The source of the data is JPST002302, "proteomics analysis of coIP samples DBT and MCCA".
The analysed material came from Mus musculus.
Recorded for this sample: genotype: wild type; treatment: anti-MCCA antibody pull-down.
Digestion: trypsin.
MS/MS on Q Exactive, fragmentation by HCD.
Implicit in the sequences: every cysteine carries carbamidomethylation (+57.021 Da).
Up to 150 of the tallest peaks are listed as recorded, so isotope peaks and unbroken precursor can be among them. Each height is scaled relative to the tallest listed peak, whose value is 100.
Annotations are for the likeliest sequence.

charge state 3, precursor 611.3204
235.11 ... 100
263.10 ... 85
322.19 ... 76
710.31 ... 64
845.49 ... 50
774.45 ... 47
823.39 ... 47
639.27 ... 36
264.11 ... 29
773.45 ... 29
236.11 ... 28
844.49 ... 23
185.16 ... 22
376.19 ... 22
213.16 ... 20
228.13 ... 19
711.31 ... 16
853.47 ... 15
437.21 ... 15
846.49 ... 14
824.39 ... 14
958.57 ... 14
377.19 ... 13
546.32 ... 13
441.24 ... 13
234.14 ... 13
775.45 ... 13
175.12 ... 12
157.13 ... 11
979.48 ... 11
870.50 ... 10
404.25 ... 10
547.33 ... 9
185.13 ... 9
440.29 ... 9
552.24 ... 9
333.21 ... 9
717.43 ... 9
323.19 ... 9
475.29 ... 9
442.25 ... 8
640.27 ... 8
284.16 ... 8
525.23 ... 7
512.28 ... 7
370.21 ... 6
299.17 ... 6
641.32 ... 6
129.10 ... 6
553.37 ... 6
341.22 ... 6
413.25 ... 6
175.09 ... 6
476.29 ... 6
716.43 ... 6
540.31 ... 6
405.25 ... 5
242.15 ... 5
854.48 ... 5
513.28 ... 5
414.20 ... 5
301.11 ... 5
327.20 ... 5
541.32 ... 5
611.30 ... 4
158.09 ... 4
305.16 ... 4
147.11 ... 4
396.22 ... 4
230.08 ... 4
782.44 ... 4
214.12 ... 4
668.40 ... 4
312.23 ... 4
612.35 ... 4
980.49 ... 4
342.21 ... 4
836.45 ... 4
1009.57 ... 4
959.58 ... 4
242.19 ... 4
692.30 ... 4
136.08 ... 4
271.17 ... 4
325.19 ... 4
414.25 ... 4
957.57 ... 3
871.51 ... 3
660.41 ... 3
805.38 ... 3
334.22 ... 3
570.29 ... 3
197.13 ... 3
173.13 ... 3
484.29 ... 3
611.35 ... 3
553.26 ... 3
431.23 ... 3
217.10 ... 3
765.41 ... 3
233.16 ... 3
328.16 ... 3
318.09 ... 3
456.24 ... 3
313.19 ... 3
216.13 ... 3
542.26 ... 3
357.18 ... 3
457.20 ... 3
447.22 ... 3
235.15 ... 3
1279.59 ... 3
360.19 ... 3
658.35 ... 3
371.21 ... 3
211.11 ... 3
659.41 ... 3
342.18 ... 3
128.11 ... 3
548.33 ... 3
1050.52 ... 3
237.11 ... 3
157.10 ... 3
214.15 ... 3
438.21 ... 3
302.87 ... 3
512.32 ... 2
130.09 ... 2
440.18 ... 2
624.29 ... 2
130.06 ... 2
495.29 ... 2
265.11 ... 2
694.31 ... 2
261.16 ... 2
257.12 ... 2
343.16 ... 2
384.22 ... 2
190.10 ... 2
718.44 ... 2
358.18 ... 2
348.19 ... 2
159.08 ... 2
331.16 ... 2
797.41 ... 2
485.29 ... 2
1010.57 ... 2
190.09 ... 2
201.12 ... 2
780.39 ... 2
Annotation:
175.12: y1
322.19: y2
437.21: y3
552.24: y4
639.27: y5
710.31: y6
823.39: y7
979.48: y8
1050.52: y9
1279.59: y11
213.16: b2
312.23: b3
440.29: b4
553.37: b5
668.40: b6
782.44: b7
853.47: b8
1009.57: b9
158.09: y1-NH3
305.16: y2-NH3
692.30: y6-H2O
805.38: y7-H2O
765.41: b7-NH3
836.45: b8-NH3
185.16: a2
301.11: int(DNA)
318.09: int(SDD)
327.20: int(VVQ)
341.22: int(VQI)
342.18: int(NAK(fo))
343.16: int(IDN)
357.18: int(QID)
414.20: int(IDNA)
456.24: int(VQID)
457.20: int(DNAK(fo))
323.19: y2 13C
438.21: y3 13C
640.27: y5 13C
711.31: y6 13C
824.39: y7 13C
854.48: b8 13C
980.49: y8 13C
1010.57: b9 13C
Proposed sequence: LVVQIDNAK(fo)LASDDFR (probable)
Mods: formylation on K9
Theoretical neutral mass: 1830.9476 Da
Cleavages seen: 14 of 15
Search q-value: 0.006